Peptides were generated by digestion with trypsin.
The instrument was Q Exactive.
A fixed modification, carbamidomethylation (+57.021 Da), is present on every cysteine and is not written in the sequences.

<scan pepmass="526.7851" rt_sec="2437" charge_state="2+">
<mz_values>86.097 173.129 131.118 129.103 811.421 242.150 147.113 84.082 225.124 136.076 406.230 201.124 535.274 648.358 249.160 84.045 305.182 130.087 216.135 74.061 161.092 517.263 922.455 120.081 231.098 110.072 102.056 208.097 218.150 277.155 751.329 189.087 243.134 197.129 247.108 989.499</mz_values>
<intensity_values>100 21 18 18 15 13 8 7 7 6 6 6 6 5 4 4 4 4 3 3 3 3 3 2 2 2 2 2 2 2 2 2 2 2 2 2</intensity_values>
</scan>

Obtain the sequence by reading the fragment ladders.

In neutral form, the 2+ precursor at m/z 526.7851 has a mass of 1051.556 Da.

y series, C-terminal residue first, counted from water plus a proton (19.018):
y1 147.113: +128.095 = K
y2 218.150: +71.037 = A
y3 305.182: +87.032 = S
y4 406.230: +101.048 = T
y5 535.274: +129.044 = E
y6 648.358: +113.084 = L/I
y7 811.421: +163.063 = Y
MH+ - last y ion: 241.14 = a gap (could be L/I + Q, in either order)

Result: <gap 241.14>YLETSAK, incomplete where a mass is shown. Mass does not tell L from I, so L stands for either.

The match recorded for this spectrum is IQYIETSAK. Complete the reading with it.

IQ weighs 241.143, for the gap of 241.14.
Total: 1051.555 Da calculated, 1051.556 Da from the precursor.

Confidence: 0.99
Peak assignments:
* 147.113 = y1
* 218.150 = y2
* 305.182 = y3
* 406.230 = y4
* 535.274 = y5
* 648.358 = y6
* 811.421 = y7
* 242.150 = b2
* 129.103 = y1-H2O
* 130.087 = y1-NH3
* 201.124 = y2-NH3
* 517.263 = y5-H2O
* 922.455 = y8-NH3
* 225.124 = b2-NH3
* 161.092 = internal TS-CO
* 189.087 = internal TS
* 231.098 = internal ET
* 243.134 = internal IE
* 249.160 = internal YI-CO
* 277.155 = internal YI
* 74.061 = immonium T
* 84.045 = immonium E-H2O
* 84.082 = immonium K-NH3
* 86.097 = immonium L/I
* 102.056 = immonium E
* 136.076 = immonium Y